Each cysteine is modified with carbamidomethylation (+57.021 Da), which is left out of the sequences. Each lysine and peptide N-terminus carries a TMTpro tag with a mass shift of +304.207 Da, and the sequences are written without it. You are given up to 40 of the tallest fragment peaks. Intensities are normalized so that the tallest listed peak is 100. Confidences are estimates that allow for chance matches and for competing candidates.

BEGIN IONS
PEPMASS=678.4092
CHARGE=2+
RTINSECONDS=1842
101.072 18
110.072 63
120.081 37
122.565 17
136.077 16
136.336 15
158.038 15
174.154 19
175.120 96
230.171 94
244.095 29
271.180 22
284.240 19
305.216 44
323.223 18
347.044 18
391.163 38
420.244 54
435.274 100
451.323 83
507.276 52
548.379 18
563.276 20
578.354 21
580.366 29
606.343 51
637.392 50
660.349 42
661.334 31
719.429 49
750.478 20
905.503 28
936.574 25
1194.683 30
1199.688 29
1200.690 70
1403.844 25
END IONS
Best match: DSVLGEK
How sure: very high, 99%
Elemental formula: C47[13C]14H104N10[15N]4O19; Theoretical neutral mass: 1354.7953 Da; Bond coverage: 6 of 6; From protein: Stonin-2 (Ston2, Q8BZ60); Residues: 742-748; Species: Mus musculus; Neutral mass: 1354.804 Da
What each peak is:
| m/z | ion |
|---|---|
| 451.323 | y1 |
| 580.366 | y2 |
| 637.392 | y3 |
| 750.478 | y4 |
| 936.574 | y6 |
| 420.244 | b1 |
| 507.276 | b2 |
| 606.343 | b3 |
| 719.429 | b4 |
| 905.503 | b6 |
| 578.354 | a3 |
| 305.216 | intact tag |

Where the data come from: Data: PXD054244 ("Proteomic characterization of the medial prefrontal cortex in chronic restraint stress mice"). Sampled organism(s): Mus musculus. Conditions of this sample: material: medial prefrontal cortex. The digest was prepared with trypsin. MS instrument: Orbitrap Fusion Lumos.